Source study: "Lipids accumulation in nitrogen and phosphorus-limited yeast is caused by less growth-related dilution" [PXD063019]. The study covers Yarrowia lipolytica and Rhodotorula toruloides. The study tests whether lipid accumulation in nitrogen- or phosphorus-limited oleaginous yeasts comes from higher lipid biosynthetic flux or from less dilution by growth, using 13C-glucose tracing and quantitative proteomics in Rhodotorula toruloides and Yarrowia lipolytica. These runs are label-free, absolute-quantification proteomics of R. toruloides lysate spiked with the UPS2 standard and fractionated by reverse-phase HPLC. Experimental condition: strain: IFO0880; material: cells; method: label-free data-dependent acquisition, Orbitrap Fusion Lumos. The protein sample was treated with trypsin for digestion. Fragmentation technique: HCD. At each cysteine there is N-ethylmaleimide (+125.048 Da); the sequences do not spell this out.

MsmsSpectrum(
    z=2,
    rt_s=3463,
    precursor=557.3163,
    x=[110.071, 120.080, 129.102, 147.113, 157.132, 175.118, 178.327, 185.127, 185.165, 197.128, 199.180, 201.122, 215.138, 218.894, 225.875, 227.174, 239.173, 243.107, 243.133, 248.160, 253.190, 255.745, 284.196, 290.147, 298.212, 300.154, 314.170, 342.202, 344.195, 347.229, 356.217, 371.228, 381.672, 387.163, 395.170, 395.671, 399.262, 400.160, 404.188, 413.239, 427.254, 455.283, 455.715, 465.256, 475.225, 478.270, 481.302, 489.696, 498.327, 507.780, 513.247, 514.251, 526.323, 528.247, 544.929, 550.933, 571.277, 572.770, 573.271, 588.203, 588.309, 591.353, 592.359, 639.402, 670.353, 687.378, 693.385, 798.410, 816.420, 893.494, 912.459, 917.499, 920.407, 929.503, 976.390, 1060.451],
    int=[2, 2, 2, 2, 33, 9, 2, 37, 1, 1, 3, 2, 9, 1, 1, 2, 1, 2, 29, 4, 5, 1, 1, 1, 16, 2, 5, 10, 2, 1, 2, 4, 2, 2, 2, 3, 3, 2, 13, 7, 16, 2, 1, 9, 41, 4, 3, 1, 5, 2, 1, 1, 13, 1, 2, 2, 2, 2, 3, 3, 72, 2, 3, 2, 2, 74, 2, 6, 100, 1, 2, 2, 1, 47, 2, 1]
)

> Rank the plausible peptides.
1. ALIEVIANDR, probability 0.99

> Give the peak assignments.
a(2) 157.13
y(1) 175.12
b(2) 185.13
internal LI-CO 199.18
internal IE-CO 215.14
internal LI 227.17
internal IE 243.13
internal VIA 284.20
y(2) 290.15
b(3) 298.21
internal IEV 342.20
y(6) 2+ 344.20
internal LIE 356.22
y(3)-NH3 387.16
a(4) 399.26
y(3) 404.19
internal EVIA 413.24
b(4) 427.25
internal LIEV 455.28
y(8) 2+ 465.26
y(4) 475.23
a(5) 498.33
b(5) 526.32
y(5)-NH3 571.28
y(5) 588.31
b(6) 639.40
y(6)-NH3 670.35
y(6) 687.38
y(7)-H2O 798.41
y(7) 816.42
y(8) 929.50